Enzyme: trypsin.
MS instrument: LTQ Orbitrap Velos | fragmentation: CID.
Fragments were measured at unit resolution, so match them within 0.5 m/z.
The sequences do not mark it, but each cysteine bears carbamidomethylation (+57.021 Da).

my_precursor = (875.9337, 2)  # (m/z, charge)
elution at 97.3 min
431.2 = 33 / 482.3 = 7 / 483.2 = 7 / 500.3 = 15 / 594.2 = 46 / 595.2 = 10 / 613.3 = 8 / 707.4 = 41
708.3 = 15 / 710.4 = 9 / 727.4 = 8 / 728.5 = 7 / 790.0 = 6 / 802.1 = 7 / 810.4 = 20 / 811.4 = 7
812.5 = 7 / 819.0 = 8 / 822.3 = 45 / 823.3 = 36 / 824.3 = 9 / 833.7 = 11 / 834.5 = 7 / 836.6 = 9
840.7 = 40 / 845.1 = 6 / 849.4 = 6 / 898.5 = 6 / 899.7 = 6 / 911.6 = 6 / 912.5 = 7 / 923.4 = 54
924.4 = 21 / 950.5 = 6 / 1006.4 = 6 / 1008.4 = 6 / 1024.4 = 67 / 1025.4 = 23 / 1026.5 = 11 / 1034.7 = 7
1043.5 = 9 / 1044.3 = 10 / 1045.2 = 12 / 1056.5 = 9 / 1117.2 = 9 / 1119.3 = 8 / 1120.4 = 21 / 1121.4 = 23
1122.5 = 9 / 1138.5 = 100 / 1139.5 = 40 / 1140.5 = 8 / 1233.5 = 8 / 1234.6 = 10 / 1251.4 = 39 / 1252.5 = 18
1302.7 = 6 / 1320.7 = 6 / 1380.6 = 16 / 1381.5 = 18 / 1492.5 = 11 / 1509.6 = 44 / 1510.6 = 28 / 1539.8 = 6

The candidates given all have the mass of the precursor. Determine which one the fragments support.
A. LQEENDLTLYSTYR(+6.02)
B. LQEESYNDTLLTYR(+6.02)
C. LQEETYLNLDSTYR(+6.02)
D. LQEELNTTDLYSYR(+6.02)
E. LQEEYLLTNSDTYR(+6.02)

Option D, LQEELNTTDLYSYR(+6.02). b and y ions matched to peaks: 6 for A, 5 for B, 5 for C, 16 for D and 5 for E.

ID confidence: 99%
Peak annotations:
* 431.2 = y3
* 594.2 = y4
* 707.4 = y5
* 822.3 = y6
* 923.4 = y7
* 1024.4 = y8
* 1138.5 = y9
* 1251.4 = y10
* 1380.6 = y11
* 1509.6 = y12
* 500.3 = b4
* 613.3 = b5
* 727.4 = b6
* 1044.3 = b9
* 1320.7 = b11
* 1006.4 = y8-H2O
* 1120.4 = y9-H2O
* 1121.4 = y9-NH3
* 1233.5 = y10-H2O
* 1492.5 = y12-NH3
* 482.3 = b4-H2O
* 483.2 = b4-NH3
* 710.4 = b6-NH3
* 912.5 = b8-NH3
* 810.4 = y13-H2O++ or b7-H2O
* 708.3 = y5 iso1
* 924.4 = y7 iso1
* 1025.4 = y8 iso1
* 1122.5 = y9-NH3 iso1
* 1139.5 = y9 iso1
* 1252.5 = y10 iso1
* 1510.6 = y12 iso1